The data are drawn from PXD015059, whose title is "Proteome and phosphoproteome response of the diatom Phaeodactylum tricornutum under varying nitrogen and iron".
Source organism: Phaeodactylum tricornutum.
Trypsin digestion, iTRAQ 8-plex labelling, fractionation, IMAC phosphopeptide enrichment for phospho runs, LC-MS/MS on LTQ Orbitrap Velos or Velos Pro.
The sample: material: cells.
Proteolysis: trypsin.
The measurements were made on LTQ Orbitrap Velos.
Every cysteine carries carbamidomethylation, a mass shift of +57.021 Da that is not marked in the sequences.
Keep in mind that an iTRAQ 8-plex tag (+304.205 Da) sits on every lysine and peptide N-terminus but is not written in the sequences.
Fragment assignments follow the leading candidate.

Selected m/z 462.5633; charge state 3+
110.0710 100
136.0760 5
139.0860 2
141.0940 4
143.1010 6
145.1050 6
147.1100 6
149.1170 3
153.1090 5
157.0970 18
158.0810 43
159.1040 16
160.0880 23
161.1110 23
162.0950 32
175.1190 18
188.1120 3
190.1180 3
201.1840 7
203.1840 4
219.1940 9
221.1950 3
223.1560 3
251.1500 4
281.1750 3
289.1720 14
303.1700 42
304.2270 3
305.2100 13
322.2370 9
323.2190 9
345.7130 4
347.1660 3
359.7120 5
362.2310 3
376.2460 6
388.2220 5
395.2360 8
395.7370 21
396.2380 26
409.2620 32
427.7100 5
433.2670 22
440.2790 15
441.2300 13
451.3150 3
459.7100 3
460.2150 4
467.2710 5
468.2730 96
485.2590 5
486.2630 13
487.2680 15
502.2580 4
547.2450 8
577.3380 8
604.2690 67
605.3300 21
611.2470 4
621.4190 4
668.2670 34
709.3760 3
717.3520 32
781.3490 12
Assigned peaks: 175.12 = y1; 611.25 = y5; 668.27 = y6; 781.35 = y7; 459.71 = y8++; 468.27 = b1; 605.33 = b2; 303.17 = b2++; 359.71 = b3++; 388.22 = b4++; 460.22 = y4-CH4SO; 547.25 = y5-CH4SO; 604.27 = y6-CH4SO; 717.35 = y7-CH4SO; 427.71 = y8-CH4SO++; 440.28 = a1; 577.34 = a2; 441.23 = precursor-CH4SO+++; 110.07 = imm(H); 136.08 = imm(Y); 305.21 = cleaved tag
Top hit: YHLGSSM(+15.99)DR (99%)
Modifications: oxidation on M7
Calculated monoisotopic mass: 1384.6712 Da
Explained intensity: 54%
Bond coverage: 5 of 8
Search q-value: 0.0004
Protein match: 2-oxoglutarate dehydrogenase, mitochondrial (PTTT1_LOCUS17809, A0A8J9X2L8)
Organism: Phaeodactylum tricornutum
Neutral mass: 1384.668 Da
Order taken from the database: S5-D8